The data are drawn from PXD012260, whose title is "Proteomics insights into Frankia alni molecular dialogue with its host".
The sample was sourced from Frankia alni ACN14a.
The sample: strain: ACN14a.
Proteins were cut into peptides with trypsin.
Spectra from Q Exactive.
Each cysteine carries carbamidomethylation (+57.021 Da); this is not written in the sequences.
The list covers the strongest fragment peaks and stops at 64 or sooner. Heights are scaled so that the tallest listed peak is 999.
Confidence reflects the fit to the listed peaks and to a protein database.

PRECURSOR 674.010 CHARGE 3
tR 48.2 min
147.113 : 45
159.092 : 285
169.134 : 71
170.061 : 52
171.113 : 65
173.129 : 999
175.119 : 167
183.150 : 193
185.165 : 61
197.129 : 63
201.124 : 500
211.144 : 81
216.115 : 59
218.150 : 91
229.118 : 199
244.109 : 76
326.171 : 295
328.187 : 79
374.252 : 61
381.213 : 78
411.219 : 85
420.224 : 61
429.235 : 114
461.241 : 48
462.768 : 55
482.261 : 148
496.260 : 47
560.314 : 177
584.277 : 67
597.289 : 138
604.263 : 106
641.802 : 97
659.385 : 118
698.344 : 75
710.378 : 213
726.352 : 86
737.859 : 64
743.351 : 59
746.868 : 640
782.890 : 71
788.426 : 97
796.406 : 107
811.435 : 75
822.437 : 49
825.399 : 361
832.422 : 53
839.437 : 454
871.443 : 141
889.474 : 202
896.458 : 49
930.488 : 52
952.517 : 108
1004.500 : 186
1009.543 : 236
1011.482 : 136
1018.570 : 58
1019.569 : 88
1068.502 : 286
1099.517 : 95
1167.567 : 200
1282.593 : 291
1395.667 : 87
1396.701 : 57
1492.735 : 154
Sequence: LGQRGPTELGWDLDTYAK, very high, 99%
Chemical formula: C90H138N24O29
Share of listed intensity explained: 34%
Backbone bonds with an ion: 11 of 17
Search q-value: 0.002
Species: Frankia alni
Observed mass: 2019.008 Da
Interpreted peaks:
- 147.11: y1
- 218.15: y2
- 381.21: y3
- 482.26: y4
- 597.29: y5
- 710.38: y6
- 825.40: y7
- 1011.48: y8
- 1068.50: y9
- 171.11: b2
- 839.44: b8
- 420.22: b8^2
- 952.52: b9
- 1009.54: b10
- 201.12: y2-NH3
- 411.22: b8-H2O^2
- 159.09: Imm-W
Apparently also in the isolation window: TVLDVPLDYDTEVGEAKR, charge 3, m/z 674.01; its peaks: y1 175.12, y3 374.25, b4 429.24, y5 560.31, y6 659.39, y7 788.43, y8 889.47, y9 1004.50, y10 1167.57, y11 1282.59, y12 1395.67, y13 1492.74